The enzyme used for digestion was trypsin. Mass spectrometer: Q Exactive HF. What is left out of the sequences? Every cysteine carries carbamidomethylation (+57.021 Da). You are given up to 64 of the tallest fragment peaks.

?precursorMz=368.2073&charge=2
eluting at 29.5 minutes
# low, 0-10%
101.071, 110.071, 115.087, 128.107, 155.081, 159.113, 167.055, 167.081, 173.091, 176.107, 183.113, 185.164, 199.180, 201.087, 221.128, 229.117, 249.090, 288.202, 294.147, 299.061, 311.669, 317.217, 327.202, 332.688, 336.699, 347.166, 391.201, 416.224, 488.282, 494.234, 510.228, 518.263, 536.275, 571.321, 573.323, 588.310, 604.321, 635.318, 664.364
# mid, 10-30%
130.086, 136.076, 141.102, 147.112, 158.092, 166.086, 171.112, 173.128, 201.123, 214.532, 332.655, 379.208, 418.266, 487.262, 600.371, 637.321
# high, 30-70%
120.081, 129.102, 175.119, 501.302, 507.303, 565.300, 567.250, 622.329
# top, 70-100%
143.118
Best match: AVM[Oxidation]TGLK
Est. probability: 0.98
Formula: C31H58N8O10S; Calculated monoisotopic mass: 734.3997 Da; Precursor error: +0.5 ppm; Matched intensity: 43%; Bonds covered: 5 of 6
Interpreted peaks:
143.118 → a2
565.300 → y5
501.302 → y5-CH4SO
129.102 → y1-H2O
147.112 → y1
130.086 → y1-NH3
171.112 → b2
418.266 → y4
201.123 → y4-NH3++
600.371 → y6-CH4SO
317.217 → y3
664.364 → y6
332.688 → y6++